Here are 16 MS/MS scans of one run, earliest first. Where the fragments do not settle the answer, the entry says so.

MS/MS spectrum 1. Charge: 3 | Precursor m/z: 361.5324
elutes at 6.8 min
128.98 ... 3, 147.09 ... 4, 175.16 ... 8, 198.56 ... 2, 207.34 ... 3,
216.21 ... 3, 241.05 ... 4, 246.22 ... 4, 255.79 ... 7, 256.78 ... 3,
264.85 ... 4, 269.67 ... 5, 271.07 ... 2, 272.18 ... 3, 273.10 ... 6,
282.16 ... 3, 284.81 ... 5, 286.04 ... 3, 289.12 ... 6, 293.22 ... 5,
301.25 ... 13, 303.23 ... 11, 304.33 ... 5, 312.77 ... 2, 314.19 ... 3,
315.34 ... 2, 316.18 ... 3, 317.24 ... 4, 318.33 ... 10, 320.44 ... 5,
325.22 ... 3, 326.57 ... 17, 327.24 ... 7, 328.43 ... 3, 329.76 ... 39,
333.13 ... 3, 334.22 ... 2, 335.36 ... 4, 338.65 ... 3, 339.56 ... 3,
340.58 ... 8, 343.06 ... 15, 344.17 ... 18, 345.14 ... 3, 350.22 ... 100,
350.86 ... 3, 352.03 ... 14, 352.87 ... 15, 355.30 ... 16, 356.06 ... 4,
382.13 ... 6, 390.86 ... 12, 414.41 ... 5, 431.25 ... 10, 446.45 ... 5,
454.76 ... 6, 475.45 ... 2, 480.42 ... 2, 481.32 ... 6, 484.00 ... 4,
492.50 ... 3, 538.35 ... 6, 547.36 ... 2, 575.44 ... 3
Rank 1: VRAPGGNQQR
Estimated confidence: 0.99
Modifications: none; Calculated mass: 1081.5741 Da; Matched intensity: 24%; Precursor neutral mass: 1081.575 Da
Peaks accounted for: 175.16 is y1 | 303.23 is y2 | 431.25 is y3 | 329.76 is y6++ | 327.24 is b3 | 481.32 is b5 | 538.35 is b6 | 326.57 is b7++ | 390.86 is b8++

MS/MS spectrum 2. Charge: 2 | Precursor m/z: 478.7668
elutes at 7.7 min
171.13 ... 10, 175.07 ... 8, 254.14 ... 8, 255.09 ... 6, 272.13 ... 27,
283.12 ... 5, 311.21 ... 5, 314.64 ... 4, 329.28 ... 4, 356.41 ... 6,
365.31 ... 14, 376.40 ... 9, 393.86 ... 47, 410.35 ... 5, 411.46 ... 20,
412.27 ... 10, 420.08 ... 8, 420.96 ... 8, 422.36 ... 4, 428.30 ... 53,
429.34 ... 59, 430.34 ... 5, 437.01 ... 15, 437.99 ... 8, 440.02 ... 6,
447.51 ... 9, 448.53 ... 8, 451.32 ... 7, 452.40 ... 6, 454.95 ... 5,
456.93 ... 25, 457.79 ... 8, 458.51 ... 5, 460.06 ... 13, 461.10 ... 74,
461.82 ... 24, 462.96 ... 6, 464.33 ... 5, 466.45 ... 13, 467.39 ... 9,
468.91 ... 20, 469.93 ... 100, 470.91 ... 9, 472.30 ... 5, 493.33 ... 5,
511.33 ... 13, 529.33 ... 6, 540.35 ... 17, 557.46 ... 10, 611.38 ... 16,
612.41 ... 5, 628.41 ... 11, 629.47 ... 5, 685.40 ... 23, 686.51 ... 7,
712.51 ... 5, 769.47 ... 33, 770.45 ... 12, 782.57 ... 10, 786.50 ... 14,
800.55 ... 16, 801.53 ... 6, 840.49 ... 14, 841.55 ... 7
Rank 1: VAGTAERPR
Estimated confidence: 0.99
Modifications: none; Calculated mass: 955.5199 Da; Matched intensity: 58%; Precursor neutral mass: 955.519 Da
Peaks accounted for: 175.07 is y1 | 272.13 is y2 | 428.30 is y3 | 557.46 is y4 | 628.41 is y5 | 365.31 is y6++ | 786.50 is y7 | 393.86 is y7++ | 429.34 is y8++ | 171.13 is b2 | 329.28 is b4 | 529.33 is b6 | 685.40 is b7 | 782.57 is b8 | 254.14 is y2-H2O | 410.35 is y3-H2O | 540.35 is y4-NH3 | 611.38 is y5-NH3 | 712.51 is y6-NH3 | 769.47 is y7-NH3 | 840.49 is y8-NH3 | 311.21 is b4-H2O | 511.33 is b6-H2O | 469.93 is p-H2O++ | 612.41 is y5-NH3 isotope | 629.47 is y5 isotope | 686.51 is b7 isotope | 770.45 is y7-NH3 isotope | 841.55 is y8-NH3 isotope

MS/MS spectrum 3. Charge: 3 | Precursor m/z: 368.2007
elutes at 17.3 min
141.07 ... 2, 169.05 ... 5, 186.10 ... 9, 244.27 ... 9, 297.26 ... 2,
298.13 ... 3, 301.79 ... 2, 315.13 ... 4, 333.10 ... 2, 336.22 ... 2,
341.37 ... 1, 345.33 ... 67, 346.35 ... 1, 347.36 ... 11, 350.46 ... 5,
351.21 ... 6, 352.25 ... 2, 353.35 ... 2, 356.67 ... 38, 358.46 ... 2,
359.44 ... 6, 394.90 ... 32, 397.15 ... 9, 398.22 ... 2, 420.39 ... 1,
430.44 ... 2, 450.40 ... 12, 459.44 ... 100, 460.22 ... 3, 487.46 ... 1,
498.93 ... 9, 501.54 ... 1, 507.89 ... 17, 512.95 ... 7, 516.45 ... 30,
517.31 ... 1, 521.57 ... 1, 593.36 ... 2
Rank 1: ANEVSDAIRK
Estimated confidence: 0.99
Modifications: none; Calculated mass: 1101.5778 Da; Matched intensity: 69%; Precursor neutral mass: 1101.580 Da
Peaks accounted for: 244.27 is y4++ | 345.33 is y6++ | 394.90 is y7++ | 459.44 is y8++ | 516.45 is y9++ | 186.10 is b2 | 315.13 is b3 | 450.40 is y8-H2O++ | 169.05 is b2-NH3 | 297.26 is b3-H2O | 298.13 is b3-NH3 | 397.15 is b4-NH3 | 398.22 is b4-NH3 isotope

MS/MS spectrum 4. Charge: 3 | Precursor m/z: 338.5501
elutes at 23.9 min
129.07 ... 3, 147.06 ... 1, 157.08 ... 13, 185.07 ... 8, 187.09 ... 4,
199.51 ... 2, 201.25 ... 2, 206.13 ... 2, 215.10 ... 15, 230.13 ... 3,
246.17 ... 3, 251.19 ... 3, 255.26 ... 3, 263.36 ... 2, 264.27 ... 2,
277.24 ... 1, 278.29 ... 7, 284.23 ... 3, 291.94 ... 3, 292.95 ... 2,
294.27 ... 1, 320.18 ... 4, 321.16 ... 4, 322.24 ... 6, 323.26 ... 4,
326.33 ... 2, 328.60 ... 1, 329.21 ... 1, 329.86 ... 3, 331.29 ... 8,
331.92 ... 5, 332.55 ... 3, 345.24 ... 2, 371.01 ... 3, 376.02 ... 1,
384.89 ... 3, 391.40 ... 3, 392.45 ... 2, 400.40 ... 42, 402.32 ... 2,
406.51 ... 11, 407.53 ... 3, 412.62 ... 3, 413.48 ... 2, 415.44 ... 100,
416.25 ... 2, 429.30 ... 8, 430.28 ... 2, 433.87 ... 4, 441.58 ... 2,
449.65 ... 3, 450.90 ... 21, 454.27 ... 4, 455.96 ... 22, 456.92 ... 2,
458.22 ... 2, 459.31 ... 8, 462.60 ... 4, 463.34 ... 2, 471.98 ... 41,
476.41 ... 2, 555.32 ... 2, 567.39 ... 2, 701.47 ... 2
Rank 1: ALKIEGGVVK
Estimated confidence: 0.99
Modifications: none; Calculated mass: 1012.6281 Da; Matched intensity: 46%; Precursor neutral mass: 1012.628 Da
Peaks accounted for: 246.17 is y2 | 345.24 is y3 | 402.32 is y4 | 459.31 is y5 | 230.13 is y5++ | 415.44 is y8++ | 471.98 is y9++ | 185.07 is b2 | 278.29 is b5++ | 384.89 is b8++ | 406.51 is y8-H2O++ | 157.08 is a2 or b3++

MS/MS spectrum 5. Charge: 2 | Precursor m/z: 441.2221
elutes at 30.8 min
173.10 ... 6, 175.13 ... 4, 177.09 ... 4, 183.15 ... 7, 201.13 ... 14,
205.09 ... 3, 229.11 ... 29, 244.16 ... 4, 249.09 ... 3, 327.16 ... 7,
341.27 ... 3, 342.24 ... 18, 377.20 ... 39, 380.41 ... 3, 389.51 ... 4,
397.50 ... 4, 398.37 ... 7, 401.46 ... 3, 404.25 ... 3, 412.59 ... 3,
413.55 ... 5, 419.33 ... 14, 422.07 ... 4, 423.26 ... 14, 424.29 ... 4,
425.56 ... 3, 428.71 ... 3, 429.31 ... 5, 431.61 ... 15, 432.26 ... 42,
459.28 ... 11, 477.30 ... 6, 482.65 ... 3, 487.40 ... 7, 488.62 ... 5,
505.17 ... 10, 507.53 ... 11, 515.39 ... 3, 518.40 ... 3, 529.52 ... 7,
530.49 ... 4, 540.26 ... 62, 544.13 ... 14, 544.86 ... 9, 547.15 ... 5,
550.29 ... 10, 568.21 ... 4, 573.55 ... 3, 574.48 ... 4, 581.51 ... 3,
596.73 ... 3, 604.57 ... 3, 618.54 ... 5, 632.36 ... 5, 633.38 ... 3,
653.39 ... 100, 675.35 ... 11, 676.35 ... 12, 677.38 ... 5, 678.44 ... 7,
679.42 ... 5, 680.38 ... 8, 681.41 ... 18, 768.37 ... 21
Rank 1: IDLYSDR
Estimated confidence: 0.65
Alternatives: IDIYSDR (0.35)
Precursor neutral mass: 880.430 Da
Peaks accounted for (top candidate): 175.13 is y1 | 377.20 is y3 | 540.26 is y4 | 653.39 is y5 | 768.37 is y6 | 229.11 is b2 | 342.24 is b3 | 505.17 is b4 | 201.13 is a2 | 477.30 is a4 | 432.26 is p-H2O++

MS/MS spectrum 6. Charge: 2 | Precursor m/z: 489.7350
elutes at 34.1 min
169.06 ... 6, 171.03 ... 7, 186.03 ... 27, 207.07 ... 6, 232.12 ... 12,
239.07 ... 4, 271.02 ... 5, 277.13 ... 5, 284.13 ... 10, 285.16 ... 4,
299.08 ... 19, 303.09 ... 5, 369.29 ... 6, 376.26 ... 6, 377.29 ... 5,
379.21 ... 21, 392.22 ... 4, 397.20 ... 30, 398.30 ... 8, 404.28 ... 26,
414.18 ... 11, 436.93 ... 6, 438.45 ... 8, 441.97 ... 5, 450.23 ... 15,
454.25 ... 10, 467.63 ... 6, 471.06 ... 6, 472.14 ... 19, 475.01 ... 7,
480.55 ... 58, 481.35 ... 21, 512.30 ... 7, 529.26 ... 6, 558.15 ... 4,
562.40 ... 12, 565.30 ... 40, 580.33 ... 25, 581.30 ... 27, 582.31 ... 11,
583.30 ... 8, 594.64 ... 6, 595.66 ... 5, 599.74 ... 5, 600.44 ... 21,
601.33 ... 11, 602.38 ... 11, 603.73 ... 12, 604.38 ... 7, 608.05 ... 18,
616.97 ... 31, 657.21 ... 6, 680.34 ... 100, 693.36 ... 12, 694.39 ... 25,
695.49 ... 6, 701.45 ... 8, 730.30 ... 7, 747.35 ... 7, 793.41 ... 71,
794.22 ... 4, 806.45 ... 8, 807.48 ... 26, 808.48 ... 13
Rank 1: ANIDDAFGR
Estimated confidence: 0.99
Modifications: none; Calculated mass: 977.4567 Da; Matched intensity: 47%; Precursor neutral mass: 977.455 Da
Peaks accounted for: 232.12 is y2 | 379.21 is y3 | 450.23 is y4 | 565.30 is y5 | 680.34 is y6 | 793.41 is y7 | 454.25 is y8++ | 186.03 is b2 | 299.08 is b3 | 414.18 is b4 | 529.26 is b5 | 747.35 is b7 | 169.06 is b2-NH3 | 730.30 is b7-NH3 | 397.20 is y7++ or b4-NH3 | 480.55 is p-H2O++ | 794.22 is y7 isotope

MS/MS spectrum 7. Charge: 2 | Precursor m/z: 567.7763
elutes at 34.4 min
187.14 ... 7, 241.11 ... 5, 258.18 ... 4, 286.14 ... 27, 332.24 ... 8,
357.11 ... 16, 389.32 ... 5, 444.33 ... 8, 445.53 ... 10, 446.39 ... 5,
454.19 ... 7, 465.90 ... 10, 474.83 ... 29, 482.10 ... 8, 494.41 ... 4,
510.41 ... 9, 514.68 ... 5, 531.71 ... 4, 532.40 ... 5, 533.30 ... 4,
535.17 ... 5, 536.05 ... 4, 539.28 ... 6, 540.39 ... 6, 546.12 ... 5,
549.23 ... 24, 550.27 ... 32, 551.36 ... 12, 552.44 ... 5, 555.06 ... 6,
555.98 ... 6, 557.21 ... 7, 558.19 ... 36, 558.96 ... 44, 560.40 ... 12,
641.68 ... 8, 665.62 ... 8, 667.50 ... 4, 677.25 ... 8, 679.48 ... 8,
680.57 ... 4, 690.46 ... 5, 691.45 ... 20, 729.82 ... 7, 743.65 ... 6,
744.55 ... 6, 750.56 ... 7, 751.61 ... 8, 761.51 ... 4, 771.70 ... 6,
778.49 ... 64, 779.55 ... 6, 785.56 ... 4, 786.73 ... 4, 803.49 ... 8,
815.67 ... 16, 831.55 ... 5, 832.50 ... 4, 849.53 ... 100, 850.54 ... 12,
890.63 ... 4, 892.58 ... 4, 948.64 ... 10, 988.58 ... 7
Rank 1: DAVASMDLGQK
Estimated confidence: 0.99
Modifications: none; Calculated mass: 1133.5387 Da; Matched intensity: 54%; Precursor neutral mass: 1133.538 Da
Peaks accounted for: 332.24 is y3 | 445.53 is y4 | 560.40 is y5 | 691.45 is y6 | 778.49 is y7 | 849.53 is y8 | 948.64 is y9 | 474.83 is y9++ | 510.41 is y10++ | 187.14 is b2 | 286.14 is b3 | 444.33 is b5 | 690.46 is b7 | 803.49 is b8 | 988.58 is b10 | 761.51 is y7-NH3 | 831.55 is y8-H2O | 465.90 is y9-H2O++ | 558.96 is p-H2O++ | 779.55 is y7 isotope | 850.54 is y8 isotope

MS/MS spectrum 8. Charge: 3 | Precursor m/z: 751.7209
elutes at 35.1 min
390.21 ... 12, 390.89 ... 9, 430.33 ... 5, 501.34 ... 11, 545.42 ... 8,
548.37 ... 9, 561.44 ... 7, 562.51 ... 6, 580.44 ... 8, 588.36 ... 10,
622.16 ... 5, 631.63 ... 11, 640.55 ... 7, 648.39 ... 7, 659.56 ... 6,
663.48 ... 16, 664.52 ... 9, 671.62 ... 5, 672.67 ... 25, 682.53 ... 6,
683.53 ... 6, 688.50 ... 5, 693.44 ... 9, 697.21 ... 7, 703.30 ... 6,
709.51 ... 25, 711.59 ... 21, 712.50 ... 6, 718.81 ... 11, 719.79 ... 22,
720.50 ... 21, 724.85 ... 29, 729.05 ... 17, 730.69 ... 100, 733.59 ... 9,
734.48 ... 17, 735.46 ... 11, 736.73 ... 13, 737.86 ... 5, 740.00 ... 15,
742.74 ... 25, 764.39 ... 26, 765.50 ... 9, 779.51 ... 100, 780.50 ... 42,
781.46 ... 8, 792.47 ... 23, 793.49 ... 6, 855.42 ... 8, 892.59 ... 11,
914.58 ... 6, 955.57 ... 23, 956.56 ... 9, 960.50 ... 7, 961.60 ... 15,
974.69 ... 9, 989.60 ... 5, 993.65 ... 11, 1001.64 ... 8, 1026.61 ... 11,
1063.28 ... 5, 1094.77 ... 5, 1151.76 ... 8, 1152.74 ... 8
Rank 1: KNM[+15.9949]M[+15.9949]QVPLQGTTIPHDVVGR
Estimated confidence: 0.99
Modifications: oxidation on M3 and oxidation on M4; Calculated mass: 2252.1406 Da; Matched intensity: 34%; Precursor neutral mass: 2252.141 Da
Peaks accounted for: 430.33 is y4 | 545.42 is y5 | 682.53 is y6 | 779.51 is y7 | 892.59 is y8 | 993.65 is y9 | 1094.77 is y10 | 1151.76 is y11 | 640.55 is y12++ | 697.21 is y13++ | 1063.28 is y19++ | 390.21 is b3 | 764.39 is b6 | 974.69 is b8 | 580.44 is b10++ | 855.42 is b15++ | 648.39 is b5-NH3 | 729.05 is b13-H2O++ | 765.50 is b6 isotope | 780.50 is y7 isotope

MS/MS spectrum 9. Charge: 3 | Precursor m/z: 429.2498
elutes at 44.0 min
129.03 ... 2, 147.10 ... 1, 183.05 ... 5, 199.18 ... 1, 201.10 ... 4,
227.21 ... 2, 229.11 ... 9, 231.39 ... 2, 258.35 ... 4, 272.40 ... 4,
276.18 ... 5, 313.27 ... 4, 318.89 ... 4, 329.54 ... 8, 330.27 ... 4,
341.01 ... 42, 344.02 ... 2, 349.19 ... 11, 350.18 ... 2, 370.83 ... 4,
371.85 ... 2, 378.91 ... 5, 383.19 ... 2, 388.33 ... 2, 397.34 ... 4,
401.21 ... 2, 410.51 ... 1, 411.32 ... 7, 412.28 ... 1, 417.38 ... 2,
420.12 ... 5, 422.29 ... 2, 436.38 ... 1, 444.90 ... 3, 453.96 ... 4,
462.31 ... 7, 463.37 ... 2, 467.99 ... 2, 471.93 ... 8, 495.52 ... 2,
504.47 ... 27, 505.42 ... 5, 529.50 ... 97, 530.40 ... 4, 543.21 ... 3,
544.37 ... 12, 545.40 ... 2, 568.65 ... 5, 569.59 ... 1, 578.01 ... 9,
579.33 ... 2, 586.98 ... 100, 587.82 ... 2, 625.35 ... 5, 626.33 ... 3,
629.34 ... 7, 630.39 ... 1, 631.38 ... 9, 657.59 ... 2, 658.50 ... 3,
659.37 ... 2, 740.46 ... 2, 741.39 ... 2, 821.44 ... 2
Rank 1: LDDADVIGVIKK
Estimated confidence: 0.99
Modifications: none; Calculated mass: 1284.7289 Da; Matched intensity: 54%; Precursor neutral mass: 1284.728 Da
Peaks accounted for: 544.37 is y5 | 657.59 is y6 | 329.54 is y6++ | 378.91 is y7++ | 471.93 is y9++ | 529.50 is y10++ | 586.98 is y11++ | 229.11 is b2 | 629.34 is b6 | 578.01 is y11-H2O++ | 201.10 is a2 | 545.40 is y5 isotope | 630.39 is b6 isotope

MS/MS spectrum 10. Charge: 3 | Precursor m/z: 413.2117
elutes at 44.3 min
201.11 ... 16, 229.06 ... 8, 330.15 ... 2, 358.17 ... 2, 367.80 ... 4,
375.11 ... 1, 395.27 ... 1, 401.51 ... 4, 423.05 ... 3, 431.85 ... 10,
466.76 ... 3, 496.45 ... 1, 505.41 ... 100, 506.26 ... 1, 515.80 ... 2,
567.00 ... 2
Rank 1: DLFQSADWKK
Estimated confidence: 0.90
Modifications: none; Calculated mass: 1236.6139 Da; Matched intensity: 88%; Precursor neutral mass: 1236.613 Da
Peaks accounted for: 367.80 is y6++ | 431.85 is y7++ | 505.41 is y8++ | 229.06 is b2 | 358.17 is b3-H2O | 201.11 is a2

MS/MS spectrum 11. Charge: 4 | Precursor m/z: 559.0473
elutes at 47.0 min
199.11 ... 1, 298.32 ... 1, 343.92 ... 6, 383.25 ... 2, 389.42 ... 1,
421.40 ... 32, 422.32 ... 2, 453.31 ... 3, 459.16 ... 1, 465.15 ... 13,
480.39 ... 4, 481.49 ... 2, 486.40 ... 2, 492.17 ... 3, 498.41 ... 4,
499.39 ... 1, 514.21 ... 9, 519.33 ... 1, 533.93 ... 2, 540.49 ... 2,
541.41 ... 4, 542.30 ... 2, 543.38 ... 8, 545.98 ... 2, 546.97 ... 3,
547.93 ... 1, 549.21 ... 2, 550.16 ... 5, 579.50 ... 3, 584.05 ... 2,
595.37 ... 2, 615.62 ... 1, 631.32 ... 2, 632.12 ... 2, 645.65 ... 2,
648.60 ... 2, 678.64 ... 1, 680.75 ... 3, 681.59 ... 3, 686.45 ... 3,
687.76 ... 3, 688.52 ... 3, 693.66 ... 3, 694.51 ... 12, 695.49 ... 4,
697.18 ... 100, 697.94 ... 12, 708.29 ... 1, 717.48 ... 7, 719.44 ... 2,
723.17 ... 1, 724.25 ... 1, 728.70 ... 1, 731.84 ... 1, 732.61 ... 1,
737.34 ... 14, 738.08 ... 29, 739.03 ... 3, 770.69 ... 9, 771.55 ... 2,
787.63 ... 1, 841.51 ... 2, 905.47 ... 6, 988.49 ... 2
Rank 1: TPLSVPVM[+15.9949]PEFHPVQTPAAAK
Estimated confidence: 0.90
Modifications: oxidation on M8; Calculated mass: 2232.1613 Da; Matched intensity: 55%; Precursor neutral mass: 2232.160 Da
Peaks accounted for: 686.45 is y7 | 343.92 is y7++ | 584.05 is y11++ | 697.18 is y13++ | 465.15 is y13+++ | 770.69 is y14++ | 514.21 is y14+++ | 498.41 is b5 | 694.51 is b7 | 841.51 is b8 | 421.40 is b8++ | 480.39 is b5-H2O | 499.39 is b5 isotope | 695.49 is b7 isotope

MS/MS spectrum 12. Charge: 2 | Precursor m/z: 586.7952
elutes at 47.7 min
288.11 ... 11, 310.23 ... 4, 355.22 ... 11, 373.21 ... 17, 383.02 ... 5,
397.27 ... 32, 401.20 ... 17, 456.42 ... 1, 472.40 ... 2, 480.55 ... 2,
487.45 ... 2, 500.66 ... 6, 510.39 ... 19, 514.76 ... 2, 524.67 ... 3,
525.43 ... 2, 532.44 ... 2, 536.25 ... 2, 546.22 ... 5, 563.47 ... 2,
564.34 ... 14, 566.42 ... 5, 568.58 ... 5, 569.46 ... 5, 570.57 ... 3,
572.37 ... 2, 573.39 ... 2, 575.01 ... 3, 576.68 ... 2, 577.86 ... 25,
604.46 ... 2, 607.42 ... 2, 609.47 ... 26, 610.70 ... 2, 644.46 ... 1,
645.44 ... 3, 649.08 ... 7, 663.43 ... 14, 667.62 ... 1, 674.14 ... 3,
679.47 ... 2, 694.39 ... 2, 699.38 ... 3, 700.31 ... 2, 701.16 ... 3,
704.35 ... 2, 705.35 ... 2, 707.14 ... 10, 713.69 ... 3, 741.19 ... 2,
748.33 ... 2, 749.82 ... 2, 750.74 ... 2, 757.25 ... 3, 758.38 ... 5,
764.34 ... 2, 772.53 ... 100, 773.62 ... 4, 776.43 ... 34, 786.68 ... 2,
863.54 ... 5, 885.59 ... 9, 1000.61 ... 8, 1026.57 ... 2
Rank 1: GDDIYVLSYK
Estimated confidence: 0.99
Modifications: none; Calculated mass: 1171.5761 Da; Matched intensity: 73%; Precursor neutral mass: 1171.576 Da
Peaks accounted for: 310.23 is y2 | 397.27 is y3 | 510.39 is y4 | 609.47 is y5 | 772.53 is y6 | 885.59 is y7 | 1000.61 is y8 | 288.11 is b3 | 401.20 is b4 | 564.34 is b5 | 663.43 is b6 | 776.43 is b7 | 863.54 is b8 | 1026.57 is b9 | 546.22 is b5-H2O | 645.44 is b6-H2O | 758.38 is b7-H2O | 373.21 is a4 | 577.86 is p-H2O++ | 773.62 is y6 isotope

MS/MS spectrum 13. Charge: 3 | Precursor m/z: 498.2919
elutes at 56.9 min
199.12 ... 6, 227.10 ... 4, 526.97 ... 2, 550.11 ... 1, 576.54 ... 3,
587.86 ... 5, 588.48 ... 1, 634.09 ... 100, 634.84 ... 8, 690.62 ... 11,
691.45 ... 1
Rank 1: LIDVITVTDFTKK
Estimated confidence: 0.90
Modifications: none; Calculated mass: 1491.8548 Da; Matched intensity: 89%; Precursor neutral mass: 1491.854 Da
Peaks accounted for: 526.97 is y9++ | 576.54 is y10++ | 634.09 is y11++ | 690.62 is y12++ | 227.10 is b2 | 199.12 is a2

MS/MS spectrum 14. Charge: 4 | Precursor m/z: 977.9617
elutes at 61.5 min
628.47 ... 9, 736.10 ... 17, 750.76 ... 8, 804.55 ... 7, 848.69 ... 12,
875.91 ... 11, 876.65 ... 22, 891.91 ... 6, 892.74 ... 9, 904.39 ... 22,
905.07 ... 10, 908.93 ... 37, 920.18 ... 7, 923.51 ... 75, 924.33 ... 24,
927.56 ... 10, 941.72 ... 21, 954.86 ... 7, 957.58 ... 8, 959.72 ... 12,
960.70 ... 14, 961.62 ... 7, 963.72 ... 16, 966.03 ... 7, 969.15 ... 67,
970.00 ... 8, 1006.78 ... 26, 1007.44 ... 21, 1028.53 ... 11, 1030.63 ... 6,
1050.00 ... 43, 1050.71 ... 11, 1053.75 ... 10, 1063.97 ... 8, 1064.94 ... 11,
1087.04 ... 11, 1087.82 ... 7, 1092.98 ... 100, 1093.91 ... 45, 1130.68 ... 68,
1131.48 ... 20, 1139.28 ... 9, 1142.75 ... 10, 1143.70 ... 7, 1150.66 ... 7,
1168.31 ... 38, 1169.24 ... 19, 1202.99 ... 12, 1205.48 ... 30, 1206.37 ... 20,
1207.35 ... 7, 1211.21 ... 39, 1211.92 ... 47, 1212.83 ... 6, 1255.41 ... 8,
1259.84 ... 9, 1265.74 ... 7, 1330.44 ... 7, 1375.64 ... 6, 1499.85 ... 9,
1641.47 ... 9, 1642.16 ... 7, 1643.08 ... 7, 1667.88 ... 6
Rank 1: FMELLEEIHGSGRPGEGQGPMGEYGPPPSEDLPSRR
Estimated confidence: 0.90
Modifications: none; Calculated mass: 3907.8258 Da; Matched intensity: 47%; Precursor neutral mass: 3907.818 Da
Peaks accounted for: 628.47 is y5 | 959.72 is y8 | 736.10 is y13++ | 1063.97 is y20++ | 1205.48 is y23++ | 904.39 is y26+++ | 923.51 is y27+++ | 969.15 is y28+++ | 1006.78 is y29+++ | 1092.98 is y31+++ | 1130.68 is y32+++ | 1168.31 is y33+++ | 1142.75 is b9 | 1499.85 is b13 | 891.91 is b16++ | 1330.44 is b25++ | 1641.47 is b31++ | 1211.21 is y34+++ or b23-H2O++ | 1143.70 is b9 isotope

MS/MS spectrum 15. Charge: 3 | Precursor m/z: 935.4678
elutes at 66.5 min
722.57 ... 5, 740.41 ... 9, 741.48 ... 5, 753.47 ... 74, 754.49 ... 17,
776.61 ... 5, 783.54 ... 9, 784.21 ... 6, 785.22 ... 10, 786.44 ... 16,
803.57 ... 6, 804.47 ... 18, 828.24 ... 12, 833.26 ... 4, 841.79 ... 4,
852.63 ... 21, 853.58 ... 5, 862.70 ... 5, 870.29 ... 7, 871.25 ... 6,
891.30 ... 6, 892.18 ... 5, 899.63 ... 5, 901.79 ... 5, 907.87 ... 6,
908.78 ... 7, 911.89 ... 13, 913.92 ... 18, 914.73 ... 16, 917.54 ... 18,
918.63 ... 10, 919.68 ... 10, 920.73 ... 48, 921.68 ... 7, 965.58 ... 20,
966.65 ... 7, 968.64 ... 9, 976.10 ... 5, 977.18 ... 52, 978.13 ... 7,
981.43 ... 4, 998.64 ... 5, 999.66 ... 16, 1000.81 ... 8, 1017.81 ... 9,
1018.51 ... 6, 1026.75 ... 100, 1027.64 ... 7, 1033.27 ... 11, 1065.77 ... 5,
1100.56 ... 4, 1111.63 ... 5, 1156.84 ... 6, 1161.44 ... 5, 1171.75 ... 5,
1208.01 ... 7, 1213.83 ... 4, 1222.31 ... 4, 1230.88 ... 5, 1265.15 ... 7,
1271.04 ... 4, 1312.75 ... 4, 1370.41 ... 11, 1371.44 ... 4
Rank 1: VATPANWPNNDFLGDQVIVPPPADEK
Estimated confidence: 0.60
Precursor neutral mass: 2803.382 Da
Peaks accounted for: 753.47 is y7 | 852.63 is y8 | 965.58 is y9 | 1033.27 is y19++ | 740.41 is b7 | 920.73 is b17++ | 977.18 is b18++ | 1026.75 is b19++ | 1017.81 is b19-H2O++ | 741.48 is b7 isotope | 754.49 is y7 isotope | 853.58 is y8 isotope | 966.65 is y9 isotope

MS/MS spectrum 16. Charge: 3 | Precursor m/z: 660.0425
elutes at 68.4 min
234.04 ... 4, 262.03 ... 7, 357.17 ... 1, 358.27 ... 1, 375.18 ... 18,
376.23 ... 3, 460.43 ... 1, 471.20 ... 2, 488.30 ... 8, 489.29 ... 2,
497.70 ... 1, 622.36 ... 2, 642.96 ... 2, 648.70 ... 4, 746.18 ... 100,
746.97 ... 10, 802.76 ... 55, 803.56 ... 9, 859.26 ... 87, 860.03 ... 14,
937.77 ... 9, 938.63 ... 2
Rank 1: NFLLPQNLAVIATDHALK
Estimated confidence: 0.60
Precursor neutral mass: 1977.106 Da
Peaks accounted for: 746.18 is y14++ | 802.76 is y15++ | 859.26 is y16++ | 262.03 is b2 | 375.18 is b3 | 488.30 is b4 | 471.20 is b4-NH3 | 234.04 is a2 | 376.23 is b3 isotope | 489.29 is b4 isotope

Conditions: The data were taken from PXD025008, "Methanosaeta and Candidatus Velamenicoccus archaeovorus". Sample conditions: run type: fraction series; organism: Methanosaeta and Candidatus Velamenicoccus archaeovorus (enrichment culture); material: cells; medium: methanogenic medium with limonene as carbon source; fraction: gel slice 10. The enzyme used for digestion was trypsin. The fragmentation method was CID, and the measurements were made on LTQ Orbitrap Velos. Fragment tolerance: 0.5 m/z.